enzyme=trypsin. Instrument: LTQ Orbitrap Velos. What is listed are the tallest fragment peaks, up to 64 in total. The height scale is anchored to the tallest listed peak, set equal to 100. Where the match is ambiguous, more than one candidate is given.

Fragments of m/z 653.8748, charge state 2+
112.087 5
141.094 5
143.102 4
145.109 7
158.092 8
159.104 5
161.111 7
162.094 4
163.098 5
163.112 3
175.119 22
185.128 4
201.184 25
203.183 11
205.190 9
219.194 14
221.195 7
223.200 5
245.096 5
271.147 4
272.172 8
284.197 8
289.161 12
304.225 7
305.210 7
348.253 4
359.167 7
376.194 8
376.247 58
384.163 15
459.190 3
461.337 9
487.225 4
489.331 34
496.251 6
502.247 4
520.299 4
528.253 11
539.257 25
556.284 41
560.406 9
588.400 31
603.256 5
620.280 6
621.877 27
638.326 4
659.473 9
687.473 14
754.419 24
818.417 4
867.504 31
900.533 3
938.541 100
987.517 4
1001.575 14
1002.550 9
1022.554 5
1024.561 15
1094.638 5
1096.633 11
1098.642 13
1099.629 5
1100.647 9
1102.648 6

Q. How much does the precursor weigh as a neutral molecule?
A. Evaluating 2 × (m/z − 1.00728) gives 1305.735 Da.

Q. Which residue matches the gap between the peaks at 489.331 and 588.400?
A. The interval measures 99.069 and matches valine (V), residue mass 99.068.

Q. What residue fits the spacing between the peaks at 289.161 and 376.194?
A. Observed difference: 87.033. Matching residue: serine (S). Residue mass: 87.032.

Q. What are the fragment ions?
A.
175.119 y1
289.161 y3
376.194 y4
620.280 y6
818.417 y8
376.247 b1
489.331 b2
588.400 b3
687.473 b4
158.092 y1-NH3
359.167 y4-NH3
556.284 y6-CH4SO
603.256 y6-NH3
754.419 y8-CH4SO
867.504 y9-CH4SO
348.253 a1
461.337 a2
560.406 a3
659.473 a4
621.877 precursor-CH4SO²⁺
112.087 immonium R-NH3
305.210 tag ion

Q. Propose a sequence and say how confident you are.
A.
1) [iTRAQ8plex]-ALVVPM[Oxidation]SGGR | confident, 99%